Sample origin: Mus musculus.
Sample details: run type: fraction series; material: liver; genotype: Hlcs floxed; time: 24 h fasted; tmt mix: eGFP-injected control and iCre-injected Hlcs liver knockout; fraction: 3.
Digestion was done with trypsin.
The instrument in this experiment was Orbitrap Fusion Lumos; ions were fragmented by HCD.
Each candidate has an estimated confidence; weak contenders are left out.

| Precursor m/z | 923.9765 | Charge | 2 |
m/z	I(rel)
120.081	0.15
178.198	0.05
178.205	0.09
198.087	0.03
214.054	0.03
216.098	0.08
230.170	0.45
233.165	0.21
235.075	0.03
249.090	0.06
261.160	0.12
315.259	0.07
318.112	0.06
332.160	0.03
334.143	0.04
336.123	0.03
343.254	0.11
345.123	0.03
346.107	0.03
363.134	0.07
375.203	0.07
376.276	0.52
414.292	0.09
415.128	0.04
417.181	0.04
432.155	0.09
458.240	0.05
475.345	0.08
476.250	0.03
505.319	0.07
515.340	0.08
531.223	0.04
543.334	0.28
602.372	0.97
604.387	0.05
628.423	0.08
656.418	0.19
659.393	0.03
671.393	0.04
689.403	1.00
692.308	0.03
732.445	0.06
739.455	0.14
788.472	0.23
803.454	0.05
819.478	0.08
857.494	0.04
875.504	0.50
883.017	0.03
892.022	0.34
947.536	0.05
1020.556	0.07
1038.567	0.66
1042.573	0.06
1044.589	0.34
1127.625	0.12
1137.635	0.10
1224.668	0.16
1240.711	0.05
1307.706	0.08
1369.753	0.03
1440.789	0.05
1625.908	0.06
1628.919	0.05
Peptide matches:
* FLNTM[Oxidation]SVYSVSPEK[TMT6plex] [firm, 99%]
Precursor mass error: -0.1 ppm | Intensity explained: 67% | Bond coverage: 12 of 13 | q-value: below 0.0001 | From protein: Lysophosphatidic acid phosphatase type 6 (Acp6, Q8BP40) | Taxon: Mus musculus | Precursor neutral mass: 1845.938 Da | Order not shown by the fragments: F1-L2
Labelled peaks: F immonium (120.081); int(NT-H2O) (198.087); int(NT) (216.098); whole tag (230.170); a2 (233.165); int(M[Oxidation]S) (235.075); int(TM[Oxidation]) (249.090); b2 (261.160); int(TM[Oxidation]S-H2O) (318.112); int(M[Oxidation]SV) (334.143); int(TM[Oxidation]S) (336.123); int(NTM[Oxidation]-H2O) (345.123); int(NTM[Oxidation]) (363.134); b3 (375.203); y1 (376.276); b4-H2O (458.240); b4 (476.250); y2 (505.319); y3 (602.372); y4-H2O (671.393); y4 (689.403); b6-H2O (692.308); y5 (788.472); y6-H2O (857.494); y6 (875.504); y7-H2O (1020.556); y7 (1038.567); y8 (1137.635); y9 (1224.668); y10-CH4SO (1307.706)